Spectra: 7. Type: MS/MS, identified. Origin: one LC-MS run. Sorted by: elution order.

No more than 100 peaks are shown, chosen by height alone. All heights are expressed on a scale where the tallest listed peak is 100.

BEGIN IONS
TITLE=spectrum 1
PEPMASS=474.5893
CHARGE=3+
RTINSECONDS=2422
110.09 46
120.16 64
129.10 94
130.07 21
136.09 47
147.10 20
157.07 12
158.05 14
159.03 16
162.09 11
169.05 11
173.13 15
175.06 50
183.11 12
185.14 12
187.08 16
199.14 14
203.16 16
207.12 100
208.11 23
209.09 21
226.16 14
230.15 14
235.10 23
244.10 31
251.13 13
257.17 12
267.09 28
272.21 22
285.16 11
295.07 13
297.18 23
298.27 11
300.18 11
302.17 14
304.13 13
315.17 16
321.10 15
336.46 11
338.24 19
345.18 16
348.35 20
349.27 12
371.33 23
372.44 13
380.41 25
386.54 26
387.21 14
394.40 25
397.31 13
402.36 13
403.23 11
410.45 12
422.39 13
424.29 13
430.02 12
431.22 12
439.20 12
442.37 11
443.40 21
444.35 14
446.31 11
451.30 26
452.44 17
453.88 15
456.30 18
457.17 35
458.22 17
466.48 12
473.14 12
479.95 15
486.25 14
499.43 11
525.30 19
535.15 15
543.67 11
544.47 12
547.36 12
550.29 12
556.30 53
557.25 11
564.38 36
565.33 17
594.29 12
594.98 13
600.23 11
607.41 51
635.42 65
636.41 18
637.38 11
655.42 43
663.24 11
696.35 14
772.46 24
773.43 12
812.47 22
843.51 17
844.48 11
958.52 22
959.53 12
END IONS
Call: SFTKDAHALIYR
Estimated probability: 0.99
Alternatives: -
Modified residues: none
Molecular formula: C65H100N18O18
Protein match: Large ribosomal subunit protein mL39 (Mrpl39, Q9JKF7)
Order taken from the database: S1-F2, T3-K4
Fragment annotation:
175.06 → y1
338.24 → y2
451.30 → y3
564.38 → y4
635.42 → y5
772.46 → y6
843.51 → y7
422.39 → y7++
958.52 → y8
479.95 → y8++
235.10 → b2
394.40 → b7++
430.02 → b8++
486.25 → b9++
547.36 → y4-NH3
207.12 → a2
110.09 → imm(H)
120.16 → imm(F)
136.09 → imm(Y)
565.33 → y4 isotope
636.41 → y5 isotope
773.43 → y6 isotope
844.48 → y7 isotope
959.53 → y8 isotope

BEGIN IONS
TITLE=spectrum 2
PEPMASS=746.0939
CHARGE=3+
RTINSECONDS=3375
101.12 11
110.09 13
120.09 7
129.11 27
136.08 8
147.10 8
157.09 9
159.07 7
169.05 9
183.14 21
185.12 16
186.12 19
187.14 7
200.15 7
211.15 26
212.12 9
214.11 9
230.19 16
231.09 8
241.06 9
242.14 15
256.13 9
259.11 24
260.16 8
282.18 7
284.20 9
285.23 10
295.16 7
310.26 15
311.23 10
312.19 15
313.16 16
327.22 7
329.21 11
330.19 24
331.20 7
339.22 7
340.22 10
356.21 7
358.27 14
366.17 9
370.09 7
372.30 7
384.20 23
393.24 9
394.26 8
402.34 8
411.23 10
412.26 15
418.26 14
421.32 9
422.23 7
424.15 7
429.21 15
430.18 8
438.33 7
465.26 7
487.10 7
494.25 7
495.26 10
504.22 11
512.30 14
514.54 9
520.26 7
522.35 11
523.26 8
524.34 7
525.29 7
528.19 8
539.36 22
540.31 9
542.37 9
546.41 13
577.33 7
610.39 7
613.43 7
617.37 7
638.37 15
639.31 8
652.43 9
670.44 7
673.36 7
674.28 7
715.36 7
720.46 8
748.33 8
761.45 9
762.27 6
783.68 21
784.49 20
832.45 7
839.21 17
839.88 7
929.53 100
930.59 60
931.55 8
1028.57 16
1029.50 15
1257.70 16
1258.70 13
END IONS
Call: GSNVALQPLVTQVPASQKTGLK
Estimated probability: 0.99
Alternatives: -
Modified residues: none
Molecular formula: C98H170N28O31
Protein match: Nascent polypeptide-associated complex subunit alpha, muscle-specific form (Naca, P70670)
Order taken from the database: G1-N3, P8-V10, T11-Q12, S16-Q17, G20-L21
Fragment annotation:
147.10 → y1
159.07 → y3++
418.26 → y4
546.41 → y5
761.45 → y7
832.45 → y8
929.53 → y9
465.26 → y9++
1028.57 → y10
1257.70 → y12
259.11 → b3
358.27 → b4
429.21 → b5
542.37 → b6
670.44 → b7
129.11 → y1-H2O
241.06 → b3-H2O
340.22 → b4-H2O
411.23 → b5-H2O
652.43 → b7-H2O
330.19 → a4
242.14 → y2-H2O or b3-NH3
930.59 → y9 isotope
1258.70 → y12 isotope

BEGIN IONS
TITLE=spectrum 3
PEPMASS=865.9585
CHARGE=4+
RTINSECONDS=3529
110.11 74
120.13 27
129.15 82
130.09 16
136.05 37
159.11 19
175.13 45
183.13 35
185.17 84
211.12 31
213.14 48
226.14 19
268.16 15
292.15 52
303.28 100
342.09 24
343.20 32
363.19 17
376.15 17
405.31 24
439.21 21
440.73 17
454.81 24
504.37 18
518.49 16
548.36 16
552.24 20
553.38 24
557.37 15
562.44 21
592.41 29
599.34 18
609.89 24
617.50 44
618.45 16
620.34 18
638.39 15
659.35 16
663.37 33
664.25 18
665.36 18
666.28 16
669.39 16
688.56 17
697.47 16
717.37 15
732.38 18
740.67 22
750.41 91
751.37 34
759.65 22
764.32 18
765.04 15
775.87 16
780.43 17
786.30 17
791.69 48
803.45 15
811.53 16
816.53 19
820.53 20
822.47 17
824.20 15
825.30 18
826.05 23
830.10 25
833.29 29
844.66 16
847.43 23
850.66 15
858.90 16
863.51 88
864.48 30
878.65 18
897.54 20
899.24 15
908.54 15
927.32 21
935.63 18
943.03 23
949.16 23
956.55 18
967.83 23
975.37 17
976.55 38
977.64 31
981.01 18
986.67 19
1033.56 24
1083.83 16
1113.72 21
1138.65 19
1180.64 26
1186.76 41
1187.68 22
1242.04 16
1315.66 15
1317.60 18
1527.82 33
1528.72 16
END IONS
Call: VLYKLPGHAGSINEVAFHPDEPIILSASSDKR
Estimated probability: 0.99
Alternatives: -
Modified residues: none
Molecular formula: C156H246N42O47
Protein match: U5 small nuclear ribonucleoprotein 40 kDa protein (Snrnp40, Q6PE01)
Order taken from the database: V1-L2, Y3-K4, P6-H8, A9-S11, I12-E14, V15-F17, P19-D20, S28-D30
Fragment annotation:
175.13 → y1
303.28 → y2
592.41 → y5
663.37 → y6
750.41 → y7
863.51 → y8
976.55 → y9
1186.76 → y11
1315.66 → y12
1527.82 → y14
780.43 → y21+++
949.16 → y27+++
213.14 → b2
504.37 → b4
617.50 → b5
908.54 → b8
454.81 → b8++
562.44 → b11++
740.67 → b14++
899.24 → b17++
967.83 → b18++
791.69 → b22+++
732.38 → y7-H2O
697.47 → b6-NH3
816.53 → b16-H2O++
185.17 → a2
897.54 → y16-H2O++ or y25+++
110.11 → imm(H)
120.13 → imm(F)
136.05 → imm(Y)
618.45 → b5 isotope
664.25 → y6 isotope
751.37 → y7 isotope
864.48 → y8 isotope
1187.68 → y11 isotope
1528.72 → y14 isotope

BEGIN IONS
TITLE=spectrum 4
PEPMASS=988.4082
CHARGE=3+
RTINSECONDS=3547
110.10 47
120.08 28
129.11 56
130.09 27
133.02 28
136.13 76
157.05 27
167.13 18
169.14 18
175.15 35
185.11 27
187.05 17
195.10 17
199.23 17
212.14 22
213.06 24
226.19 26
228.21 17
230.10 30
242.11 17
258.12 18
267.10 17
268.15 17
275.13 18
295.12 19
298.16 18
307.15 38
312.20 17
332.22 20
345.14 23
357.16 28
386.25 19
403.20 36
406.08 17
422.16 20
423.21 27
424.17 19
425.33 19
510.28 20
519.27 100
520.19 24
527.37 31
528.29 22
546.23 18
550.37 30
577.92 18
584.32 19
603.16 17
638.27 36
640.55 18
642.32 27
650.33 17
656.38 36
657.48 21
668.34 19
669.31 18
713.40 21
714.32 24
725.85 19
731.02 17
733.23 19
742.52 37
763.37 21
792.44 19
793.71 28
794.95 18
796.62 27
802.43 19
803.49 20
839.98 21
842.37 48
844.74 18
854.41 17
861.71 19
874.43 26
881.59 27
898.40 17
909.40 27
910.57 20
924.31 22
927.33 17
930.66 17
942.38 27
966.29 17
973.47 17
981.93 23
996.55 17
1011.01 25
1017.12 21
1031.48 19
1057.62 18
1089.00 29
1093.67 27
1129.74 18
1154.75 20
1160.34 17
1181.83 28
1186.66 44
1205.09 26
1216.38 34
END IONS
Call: C(+57.02)NQM(+15.99)FTEGEEMYLQGSTVWHPDC(+57.02)K
Estimated probability: 0.95
Alternatives: -
Modified residues: carbamidomethylation on C1, oxidation on M4 and carbamidomethylation on C23
Molecular formula: C125H183N33O43S4
Protein match: Actin-binding LIM protein 1 (Ablim1, Q8K4G5)
Order taken from the database: C1-N2, M4-E7, G8-E10, M11-Y12, L13-Q14, G15-V18, C23-K24
Fragment annotation:
307.15 → y2
422.16 → y3
519.27 → y4
656.38 → y5
842.37 → y6
1186.66 → y10
714.32 → y12++
861.71 → y14++
275.13 → b2
403.20 → b3
927.33 → b7
1154.75 → b19++
129.11 → y1-H2O
258.12 → b2-NH3
110.10 → imm(H)
120.08 → imm(F)
136.13 → imm(Y)
520.19 → y4 isotope

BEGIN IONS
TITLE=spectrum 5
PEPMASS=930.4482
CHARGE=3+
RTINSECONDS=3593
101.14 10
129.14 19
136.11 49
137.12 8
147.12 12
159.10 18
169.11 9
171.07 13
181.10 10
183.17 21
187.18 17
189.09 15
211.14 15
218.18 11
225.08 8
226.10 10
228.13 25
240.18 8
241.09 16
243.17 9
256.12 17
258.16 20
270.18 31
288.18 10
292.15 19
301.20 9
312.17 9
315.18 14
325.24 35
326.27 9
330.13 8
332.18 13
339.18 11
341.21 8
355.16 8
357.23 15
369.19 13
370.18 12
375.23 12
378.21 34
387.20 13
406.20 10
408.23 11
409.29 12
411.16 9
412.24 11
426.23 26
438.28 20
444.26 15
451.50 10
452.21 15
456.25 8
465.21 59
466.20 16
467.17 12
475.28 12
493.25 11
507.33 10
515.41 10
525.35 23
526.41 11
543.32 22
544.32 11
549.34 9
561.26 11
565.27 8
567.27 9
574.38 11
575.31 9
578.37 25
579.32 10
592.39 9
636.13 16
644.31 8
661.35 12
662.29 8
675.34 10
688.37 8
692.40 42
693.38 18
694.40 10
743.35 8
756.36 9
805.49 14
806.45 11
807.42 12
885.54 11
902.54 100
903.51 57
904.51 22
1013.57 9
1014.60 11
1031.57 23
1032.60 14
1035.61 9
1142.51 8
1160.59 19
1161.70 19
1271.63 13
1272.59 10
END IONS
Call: STVSSVYQNSVYSVQEEPLNLSC(+57.02)AK
Estimated probability: 0.99
Alternatives: -
Modified residues: carbamidomethylation on C23
Molecular formula: C119H189N31O44S
Protein match: Zinc finger E-box-binding homeobox 1 (Zeb1, Q64318)
Order taken from the database: S1-T2, S5-Q15
Fragment annotation:
147.12 → y1
218.18 → y2
378.21 → y3
465.21 → y4
578.37 → y5
692.40 → y6
805.49 → y7
902.54 → y8
1031.57 → y9
1160.59 → y10
189.09 → b2
288.18 → b3
375.23 → b4
129.14 → y1-H2O
675.34 → y6-NH3
885.54 → y8-NH3
1013.57 → y9-H2O
1271.63 → y11-NH3
171.07 → b2-H2O
270.18 → b3-H2O
357.23 → b4-H2O
444.26 → b5-H2O
543.32 → b6-H2O
136.11 → imm(Y)
466.20 → y4 isotope
579.32 → y5 isotope
693.38 → y6 isotope
903.51 → y8 isotope
1032.60 → y9 isotope
1272.59 → y11-NH3 isotope

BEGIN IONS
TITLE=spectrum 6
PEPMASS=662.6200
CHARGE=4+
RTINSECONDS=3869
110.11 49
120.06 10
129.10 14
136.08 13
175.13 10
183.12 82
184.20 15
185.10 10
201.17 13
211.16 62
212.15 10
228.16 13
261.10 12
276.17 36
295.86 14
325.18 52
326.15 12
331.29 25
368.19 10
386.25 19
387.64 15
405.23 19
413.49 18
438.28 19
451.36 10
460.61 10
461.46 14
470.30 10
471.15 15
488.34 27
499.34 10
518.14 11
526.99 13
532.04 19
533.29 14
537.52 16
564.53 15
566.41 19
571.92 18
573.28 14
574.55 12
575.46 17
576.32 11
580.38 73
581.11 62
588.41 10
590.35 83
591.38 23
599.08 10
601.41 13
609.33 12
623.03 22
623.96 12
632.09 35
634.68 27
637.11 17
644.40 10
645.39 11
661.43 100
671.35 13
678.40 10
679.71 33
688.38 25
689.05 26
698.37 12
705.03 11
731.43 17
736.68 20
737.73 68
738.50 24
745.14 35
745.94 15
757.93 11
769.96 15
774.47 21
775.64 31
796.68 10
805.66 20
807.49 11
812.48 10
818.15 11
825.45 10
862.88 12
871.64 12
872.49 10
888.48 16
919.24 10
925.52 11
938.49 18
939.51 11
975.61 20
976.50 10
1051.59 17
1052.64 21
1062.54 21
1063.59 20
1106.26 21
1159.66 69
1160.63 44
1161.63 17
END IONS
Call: IPLNPYLNLHSLLPSSNLAGKETR
Estimated probability: 0.99
Alternatives: -
Modified residues: none
Molecular formula: C119H195N33O35
Order taken from the database: I1-P2, P5-Y6, L18-A19
Fragment annotation:
175.13 → y1
276.17 → y2
405.23 → y3
533.29 → y4
590.35 → y5
295.86 → y5++
774.47 → y7
888.48 → y8
488.34 → y9++
1062.54 → y10
1159.66 → y11
580.38 → y11++
637.11 → y12++
805.66 → y15++
919.24 → y17++
737.73 → y20+++
775.64 → y21+++
211.16 → b2
438.28 → b4
698.37 → b6
925.52 → b8
588.41 → b10++
632.09 → b11++
688.38 → b12++
745.14 → b13++
573.28 → y5-NH3
644.40 → y6-NH3
183.12 → a2
975.61 → y9 or y18++
110.11 → imm(H)
136.08 → imm(Y)
591.38 → y5 isotope
1160.63 → y11 isotope

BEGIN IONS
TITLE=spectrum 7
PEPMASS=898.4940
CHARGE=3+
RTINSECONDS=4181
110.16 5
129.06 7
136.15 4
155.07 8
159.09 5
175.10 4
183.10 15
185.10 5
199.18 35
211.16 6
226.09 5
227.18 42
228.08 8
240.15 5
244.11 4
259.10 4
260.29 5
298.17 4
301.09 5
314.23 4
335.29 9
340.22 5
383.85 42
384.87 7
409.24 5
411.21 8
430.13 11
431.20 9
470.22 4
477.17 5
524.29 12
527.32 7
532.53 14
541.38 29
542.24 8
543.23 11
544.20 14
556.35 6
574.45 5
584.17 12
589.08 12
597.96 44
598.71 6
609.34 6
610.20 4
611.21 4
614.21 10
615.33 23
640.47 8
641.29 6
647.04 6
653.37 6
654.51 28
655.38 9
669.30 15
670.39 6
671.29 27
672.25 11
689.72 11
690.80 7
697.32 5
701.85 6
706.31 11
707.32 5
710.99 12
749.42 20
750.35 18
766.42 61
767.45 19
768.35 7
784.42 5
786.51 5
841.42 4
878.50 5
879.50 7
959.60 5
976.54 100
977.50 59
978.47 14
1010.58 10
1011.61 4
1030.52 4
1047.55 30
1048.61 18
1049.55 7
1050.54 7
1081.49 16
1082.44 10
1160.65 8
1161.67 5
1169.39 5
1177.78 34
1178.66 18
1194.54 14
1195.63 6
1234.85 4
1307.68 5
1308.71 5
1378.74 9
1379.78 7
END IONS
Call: LLLPGTGSRDPPSELLAPLPPYFSR
Estimated probability: 0.95
Alternatives: -
Modified residues: none
Molecular formula: C125H197N31O35
Protein match: Mitochondrial mRNA pseudouridine synthase Rpusd3 (Rpusd3, Q14AI6)
Order taken from the database: P4-D10, P11-E14, P21-Y22, F23-S24
Fragment annotation:
175.10 → y1
409.24 → y3
669.30 → y5
335.29 → y5++
766.42 → y6
383.85 → y6++
879.50 → y7
976.54 → y8
1047.55 → y9
524.29 → y9++
1160.65 → y10
1177.78 → y22++
227.18 → b2
340.22 → b3
1010.58 → b10
710.99 → b14++
244.11 → y2-H2O
749.42 → y6-NH3
1030.52 → y9-NH3
878.50 → b9-NH3
199.18 → a2
136.15 → imm(Y)
670.39 → y5 isotope
977.50 → y8 isotope
1011.61 → b10 isotope
1048.61 → y9 isotope
1161.67 → y10 isotope

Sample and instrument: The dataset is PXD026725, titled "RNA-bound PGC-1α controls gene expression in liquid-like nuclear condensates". Species: Mus musculus. Cleavage enzyme: trypsin. Fragments were measured at unit resolution, so match them within 0.5 m/z.